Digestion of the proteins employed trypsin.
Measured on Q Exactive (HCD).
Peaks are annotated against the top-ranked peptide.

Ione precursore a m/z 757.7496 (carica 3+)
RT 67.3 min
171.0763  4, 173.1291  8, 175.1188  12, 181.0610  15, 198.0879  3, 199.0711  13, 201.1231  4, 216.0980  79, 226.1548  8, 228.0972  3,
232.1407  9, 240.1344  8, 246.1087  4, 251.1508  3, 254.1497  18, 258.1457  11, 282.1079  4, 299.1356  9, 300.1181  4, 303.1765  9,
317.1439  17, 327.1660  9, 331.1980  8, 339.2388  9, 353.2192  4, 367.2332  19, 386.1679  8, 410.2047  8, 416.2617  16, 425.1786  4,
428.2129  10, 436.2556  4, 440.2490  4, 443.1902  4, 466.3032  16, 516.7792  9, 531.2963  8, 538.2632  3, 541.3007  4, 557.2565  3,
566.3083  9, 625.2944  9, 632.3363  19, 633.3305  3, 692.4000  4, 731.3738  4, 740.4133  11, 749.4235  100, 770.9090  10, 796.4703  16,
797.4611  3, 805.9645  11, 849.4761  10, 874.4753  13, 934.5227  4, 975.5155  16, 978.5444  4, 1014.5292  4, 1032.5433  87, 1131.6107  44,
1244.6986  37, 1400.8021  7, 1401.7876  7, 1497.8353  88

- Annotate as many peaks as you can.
  y1 at 175.12, y2 at 232.14, y3 at 303.18, y4 at 416.26, y5 at 531.30, y6 at 632.34, y7 at 874.48, y8 at 975.52, y9 at 1032.54, y9++ at 516.78, y10 at 1131.61, y10++ at 566.31, y11 at 1244.70, y13 at 1400.80, y14 at 1497.84, y14++ at 749.42, y15++ at 805.96, y16++ at 849.48, y18++ at 934.52, b2 at 216.10, b3 at 317.14, y9-H2O at 1014.53, y14-H2O++ at 740.41, y15-NH3++ at 797.46, b2-H2O at 198.09, b2-NH3 at 199.07, b3-H2O at 299.14, b3-NH3 at 300.12, b4-H2O at 386.17, b5-H2O at 443.19, b6-NH3 at 557.26, int(IS-CO) at 173.13, int(IS) at 201.12, int(TSG-H2O) at 228.10, int(SGI-H2O) at 240.13, int(TSG) at 246.11, int(PGV) at 254.15, int(SGI) at 258.15, int(LPGV) at 367.23, int(PGVLV) at 466.30

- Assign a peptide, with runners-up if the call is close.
  SQTSGISLPGVLVGTK(gg)TDLAGR
Confidence: near certain

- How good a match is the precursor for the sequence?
  Error +1.7 ppm vs. calculated m/z 757.7483.

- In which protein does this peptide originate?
  Intraflagellar transport protein 27 homolog (Ift27, Q9D0P8), residues 109 to 130.

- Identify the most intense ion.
  m/z 749.4235, ion y14++, the last 14 residues (PGVLVGTKTDLAGR), charge 2+.

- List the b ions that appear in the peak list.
  b2 and b3.